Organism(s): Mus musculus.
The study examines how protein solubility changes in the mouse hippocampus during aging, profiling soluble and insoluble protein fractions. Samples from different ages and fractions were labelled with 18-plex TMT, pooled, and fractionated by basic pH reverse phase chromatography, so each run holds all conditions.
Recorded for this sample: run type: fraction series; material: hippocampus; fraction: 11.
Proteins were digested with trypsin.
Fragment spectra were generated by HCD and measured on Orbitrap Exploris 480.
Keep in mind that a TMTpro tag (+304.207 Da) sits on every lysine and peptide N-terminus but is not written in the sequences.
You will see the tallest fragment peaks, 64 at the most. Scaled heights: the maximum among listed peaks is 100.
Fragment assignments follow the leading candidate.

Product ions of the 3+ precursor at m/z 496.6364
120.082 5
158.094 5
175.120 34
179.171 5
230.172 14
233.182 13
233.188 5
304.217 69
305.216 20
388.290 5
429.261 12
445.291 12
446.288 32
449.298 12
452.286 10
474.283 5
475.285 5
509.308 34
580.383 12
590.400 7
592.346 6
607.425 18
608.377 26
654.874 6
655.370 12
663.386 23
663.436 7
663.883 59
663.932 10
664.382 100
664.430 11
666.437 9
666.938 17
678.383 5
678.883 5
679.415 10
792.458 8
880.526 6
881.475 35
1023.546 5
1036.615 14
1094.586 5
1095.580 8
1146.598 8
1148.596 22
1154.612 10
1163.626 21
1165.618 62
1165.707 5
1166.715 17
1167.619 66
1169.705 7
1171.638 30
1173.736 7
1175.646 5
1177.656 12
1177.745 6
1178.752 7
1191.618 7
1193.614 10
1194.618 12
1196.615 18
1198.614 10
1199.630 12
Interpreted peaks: {"immonium F": 120.082, "y1-NH3": 158.094, "y1": 175.120, "y2^2": 304.217, "tag ion": 305.216, "b1": 452.286, "b2": 509.308, "a3": 580.383, "y2-NH3": 590.400, "y2": 607.425, "b3": 608.377, "b4": 679.415, "y4-NH3": 792.458, "y5": 880.526, "b6": 881.475, "y7": 1036.615}
ID: FGVASDKR
Posterior probability: 98%
Elemental formula: C54[13C]14H112N14[15N]4O18
Error: +8.1 ppm
Bond coverage: 6 of 7
Organism: Mus musculus
Neutral mass: 1486.887 Da
Order taken from the database: S5-D6